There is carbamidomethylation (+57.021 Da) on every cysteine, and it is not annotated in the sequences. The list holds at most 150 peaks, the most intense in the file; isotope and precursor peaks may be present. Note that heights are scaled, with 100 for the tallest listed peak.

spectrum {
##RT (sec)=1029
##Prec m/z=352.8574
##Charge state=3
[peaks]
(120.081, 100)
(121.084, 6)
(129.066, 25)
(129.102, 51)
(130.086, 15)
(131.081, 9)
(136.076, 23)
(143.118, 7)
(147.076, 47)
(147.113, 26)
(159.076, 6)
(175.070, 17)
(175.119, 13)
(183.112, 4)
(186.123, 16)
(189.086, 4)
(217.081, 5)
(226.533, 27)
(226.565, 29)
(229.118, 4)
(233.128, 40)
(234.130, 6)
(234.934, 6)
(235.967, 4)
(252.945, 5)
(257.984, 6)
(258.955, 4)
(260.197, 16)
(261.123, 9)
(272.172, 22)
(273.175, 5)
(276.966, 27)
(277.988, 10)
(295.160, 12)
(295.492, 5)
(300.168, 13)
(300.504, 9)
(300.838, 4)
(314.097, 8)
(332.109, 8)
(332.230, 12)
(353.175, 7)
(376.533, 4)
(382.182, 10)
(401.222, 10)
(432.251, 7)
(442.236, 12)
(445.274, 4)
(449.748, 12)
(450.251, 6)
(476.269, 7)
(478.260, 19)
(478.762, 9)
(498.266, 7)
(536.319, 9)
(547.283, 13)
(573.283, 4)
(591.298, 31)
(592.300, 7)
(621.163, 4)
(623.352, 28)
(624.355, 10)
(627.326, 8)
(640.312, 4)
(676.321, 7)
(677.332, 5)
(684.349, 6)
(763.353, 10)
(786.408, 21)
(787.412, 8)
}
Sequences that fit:
#1 TGPFRPEPR [very high, 99%]
Elemental formula: C47H73N15O13
Theoretical neutral mass: 1055.5512 Da
Error: -0.8 ppm
Matched intensity: 26%
Bond coverage: 5 of 8
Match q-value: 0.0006
Observed mass: 1055.550 Da
Stretches of unproven order: P3-R5, P6-E7
Peaks accounted for: 120.081 = imm. F, 272.172 = y2, 478.260 = y8^2+, 300.168 = y7^3+, 175.119 = y1, 449.748 = y7^2+, 131.081 = a2, 478.762 = y8^2+ M+1, 300.504 = y7^3+ M+1, 627.326 = internal PFRPE, 498.266 = y4, 159.076 = b2, 450.251 = y7^2+ M+1, 121.084 = imm. F M+1, 273.175 = y2 M+1, 300.838 = y7^3+ M+2

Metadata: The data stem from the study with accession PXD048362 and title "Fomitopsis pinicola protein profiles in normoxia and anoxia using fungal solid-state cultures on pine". The sample analysed here came from Fomitopsis pinicola. The protein sample was treated with trypsin for digestion. Tandem mass spectra were obtained on Orbitrap Exploris 480.